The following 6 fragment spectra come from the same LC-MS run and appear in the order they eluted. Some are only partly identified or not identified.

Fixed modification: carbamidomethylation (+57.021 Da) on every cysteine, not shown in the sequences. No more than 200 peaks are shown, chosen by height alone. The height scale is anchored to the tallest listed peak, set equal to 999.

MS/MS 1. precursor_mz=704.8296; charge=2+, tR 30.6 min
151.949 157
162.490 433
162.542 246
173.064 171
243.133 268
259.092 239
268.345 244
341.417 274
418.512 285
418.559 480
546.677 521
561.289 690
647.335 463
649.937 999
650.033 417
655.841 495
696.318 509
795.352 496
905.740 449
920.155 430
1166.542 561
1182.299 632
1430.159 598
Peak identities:
b(2)	243.133
y(5)	561.289
prec-NH3(2+)	696.318
y(7)	795.352
y(10)	1166.542
Best hit: LEEEISM[Oxidation]PTESK
Confidence in the match: 0.90
From protein: LOW QUALITY PROTEIN: microtubule-associated protein 1A-like (LOC113106275, A0A6P6PRR7); Position in protein: 746-757; Residues whose order the peaks leave open: L1-E2, E3-I5, S6-M7, P8-K12

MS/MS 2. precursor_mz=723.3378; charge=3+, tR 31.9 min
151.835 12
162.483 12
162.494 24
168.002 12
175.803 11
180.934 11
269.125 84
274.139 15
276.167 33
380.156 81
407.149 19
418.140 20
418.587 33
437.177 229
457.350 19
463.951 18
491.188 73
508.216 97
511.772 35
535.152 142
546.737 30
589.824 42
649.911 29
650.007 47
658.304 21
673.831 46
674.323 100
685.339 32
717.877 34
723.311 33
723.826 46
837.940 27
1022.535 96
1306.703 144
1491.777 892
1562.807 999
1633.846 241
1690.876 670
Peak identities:
b(3)-H3PO4	380.156
b(4)-H3PO4	437.177
b(5)-H3PO4	508.216
b(4)	535.152
y(14)	1562.807
y(15)	1633.846
y(16)	1690.876
Best hit: YS[Phospho]FGALS[Phospho]QPGPHPAQPLLK
Confidence in the match: 0.30
Other candidates: something else (prob. 0.70)

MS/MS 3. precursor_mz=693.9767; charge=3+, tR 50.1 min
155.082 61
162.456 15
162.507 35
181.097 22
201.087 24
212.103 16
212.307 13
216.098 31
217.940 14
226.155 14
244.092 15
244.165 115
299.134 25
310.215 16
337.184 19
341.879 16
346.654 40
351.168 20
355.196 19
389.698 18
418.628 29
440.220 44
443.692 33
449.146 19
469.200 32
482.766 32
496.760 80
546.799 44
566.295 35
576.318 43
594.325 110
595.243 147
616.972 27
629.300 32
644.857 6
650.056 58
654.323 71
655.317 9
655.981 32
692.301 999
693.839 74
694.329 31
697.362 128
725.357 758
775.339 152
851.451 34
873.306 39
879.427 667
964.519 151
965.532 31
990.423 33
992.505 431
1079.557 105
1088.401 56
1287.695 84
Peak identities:
internal PG	155.082
b(2)	201.087
internal SQ	216.098
y(2)-H2O	226.155
y(2)	244.165
internal PAAP	337.184
y(6)(2+)	346.654
internal PGLS	355.196
b(9)(2+)	440.220
internal PPSS[Phospho]	449.146
b(4)-NH3	469.200
b(10)(2+)	496.760
y(6)-H3PO4	594.325
y(5)	595.243
y(12)-H3PO4(2+)	629.300
b(6)	654.323
y(6)	692.301
a(7)	697.362
b(7)	725.357
y(7)-H3PO4	775.339
y(7)	873.306
b(9)	879.427
a(10)	964.519
y(9)-H3PO4	990.423
b(10)	992.505
b(11)	1079.557
y(9)	1088.401
Best hit: AEERPAAPGLSQT[Phospho]PPSS[Phospho]PK
Confidence in the match: 0.90
Other candidates: AEERPAAPGLSQT[Phospho]PPS[Phospho]SPK (prob. 0.10)
The doubt is over which residue is modified.
From protein: non-specific serine/threonine protein kinase (aak1b, A0A6P6KXD2); Position in protein: 532-550; Residues whose order the peaks leave open: A1-E2, E3-A6, P8-G9, P15-S17, P18-K19

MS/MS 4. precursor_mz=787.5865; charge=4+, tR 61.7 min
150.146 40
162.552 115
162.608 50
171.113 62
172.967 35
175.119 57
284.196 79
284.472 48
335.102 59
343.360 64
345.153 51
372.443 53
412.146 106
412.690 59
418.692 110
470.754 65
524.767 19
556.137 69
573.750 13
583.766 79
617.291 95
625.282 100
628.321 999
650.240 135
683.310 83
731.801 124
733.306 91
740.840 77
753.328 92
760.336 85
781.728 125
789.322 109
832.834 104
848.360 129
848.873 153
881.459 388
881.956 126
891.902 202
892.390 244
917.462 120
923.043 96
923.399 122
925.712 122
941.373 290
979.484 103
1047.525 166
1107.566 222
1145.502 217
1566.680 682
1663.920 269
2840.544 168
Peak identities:
b(2)	171.113
y(1)	175.119
b(3)	284.196
y(11)-H3PO4(2+)	617.291
y(5)	628.321
y(12)(2+)	731.801
y(13)(2+)	789.322
y(14)(2+)	832.834
y(15)-H3PO4(2+)	848.360
y(9)-H3PO4	1047.525
b(11)	1107.566
y(9)	1145.502
y(14)-H3PO4	1566.680
Best hit: LGLAVMHGEAQCSESDMADGRHS[Phospho]PPCVR
Confidence in the match: 0.90
Residues whose order the peaks leave open: L1-G2, A4-Q11, C12-E14, M17-D19, G20-S23, P24-V27

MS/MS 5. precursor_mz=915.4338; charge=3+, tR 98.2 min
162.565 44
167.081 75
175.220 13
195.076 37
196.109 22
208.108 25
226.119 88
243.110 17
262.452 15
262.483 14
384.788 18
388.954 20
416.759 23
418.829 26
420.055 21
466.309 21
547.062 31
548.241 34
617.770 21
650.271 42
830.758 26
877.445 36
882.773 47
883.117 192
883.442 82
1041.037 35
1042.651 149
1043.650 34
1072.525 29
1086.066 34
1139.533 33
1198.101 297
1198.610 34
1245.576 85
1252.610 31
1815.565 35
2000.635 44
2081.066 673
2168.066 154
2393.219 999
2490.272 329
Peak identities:
internal PQ	226.119
y(7)(2+)	416.759
y(22)(3+)	830.758
prec-H3PO4(3+)	882.773
y(18)(2+)	1041.037
y(9)	1042.651
y(9) M+1	1043.650
b(21)-H3PO4(2+)	1139.533
y(18)	2081.066
y(19)	2168.066
y(21)	2393.219
y(22)	2490.272
Best hit: SS[Phospho]PPQSPPNEVEEEDPLPPIRPPR
Confidence in the match: 0.50
Other candidates: S[Phospho]SPPQSPPNEVEEEDPLPPIRPPR (prob. 0.30); SSPPQS[Phospho]PPNEVEEEDPLPPIRPPR (prob. 0.10)
The doubt is over which residue is modified.
From protein: Cdc42 effector protein 4-like (LOC113111671, A0A6P6QFT3); Position in protein: 232-255

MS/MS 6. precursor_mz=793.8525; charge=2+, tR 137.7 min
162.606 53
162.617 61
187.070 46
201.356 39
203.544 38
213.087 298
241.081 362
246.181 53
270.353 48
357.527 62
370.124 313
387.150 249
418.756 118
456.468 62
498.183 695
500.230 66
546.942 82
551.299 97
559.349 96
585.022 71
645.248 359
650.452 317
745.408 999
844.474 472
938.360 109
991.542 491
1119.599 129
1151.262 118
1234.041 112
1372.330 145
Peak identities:
internal GE	187.070
b(2)-H3PO4	241.081
y(2)	246.181
b(3)-H3PO4	370.124
internal EEQ	387.150
b(4)-H3PO4	498.183
y(10)-H2O(2+)	551.299
y(5)	559.349
b(5)-H3PO4	645.248
y(7)	745.408
y(8)	844.474
y(9)	991.542
y(10)	1119.599
Best hit: [Acetyl]-S[Phospho]EEQFVGEEALVK
Confidence in the match: 0.99
From protein: Heterogeneous nuclear ribonucleoprotein D0-like isoform X1 (LOC113054014, A0A6P6KRY4); Position in protein: 2-14; Residues whose order the peaks leave open: S1-E3, G7-E8, E9-L11, V12-K13

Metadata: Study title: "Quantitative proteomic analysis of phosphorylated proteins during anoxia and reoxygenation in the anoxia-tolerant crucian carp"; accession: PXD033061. The sample was obtained from Carassius carassius. The sample: material: brain; extract: phosphopeptides (TiO2 enrichment). Digestion was done with trypsin. Acquisition instrument: Q Exactive.